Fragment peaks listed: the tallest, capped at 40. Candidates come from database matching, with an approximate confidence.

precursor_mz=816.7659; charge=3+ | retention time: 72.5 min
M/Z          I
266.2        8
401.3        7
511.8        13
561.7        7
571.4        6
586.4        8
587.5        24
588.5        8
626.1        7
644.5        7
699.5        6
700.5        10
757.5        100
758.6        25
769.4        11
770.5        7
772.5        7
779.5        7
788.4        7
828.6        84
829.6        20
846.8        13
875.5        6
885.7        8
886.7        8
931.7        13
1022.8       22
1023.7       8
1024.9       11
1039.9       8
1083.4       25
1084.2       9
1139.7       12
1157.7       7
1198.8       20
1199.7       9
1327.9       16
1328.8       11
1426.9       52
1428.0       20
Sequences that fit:
1. AVLSAEQLRDDEVH(cam)AGLGELLR (75%)
Observed mass: 2447.276 Da
Matched peaks: 401.3 (y3) | 511.8 (y9²⁺) | 561.7 (y10²⁺) | 571.4 (b6) | 587.5 (y5) | 588.5 (y5+i) | 626.1 (y11²⁺) | 699.5 (b7) | 700.5 (y6) | 757.5 (y7) | 758.6 (y7+i) | 828.6 (y8) | 829.6 (y8+i) | 846.8 (b15²⁺) | 931.7 (b17²⁺) | 1022.8 (y9) | 1023.7 (y9+i) | 1024.9 (b19²⁺) | 1039.9 (y18²⁺) | 1083.4 (y19²⁺) | 1139.7 (y20²⁺) | 1198.8 (b11) | 1199.7 (b11+i) | 1327.9 (b12) | 1328.8 (b12+i) | 1426.9 (b13) | 1428.0 (b13+i)

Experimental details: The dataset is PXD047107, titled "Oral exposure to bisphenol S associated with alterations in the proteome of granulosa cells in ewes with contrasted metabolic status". Origin (species): Ovis aries. Conditions of this sample: strain: Ile-de-France; material: granulosa cells from preovulatory follicles; fraction: gel band 3. Digestion enzyme: trypsin. Which instrument? LTQ Orbitrap Velos. Fragments were measured at unit resolution, so match them within 0.5 m/z.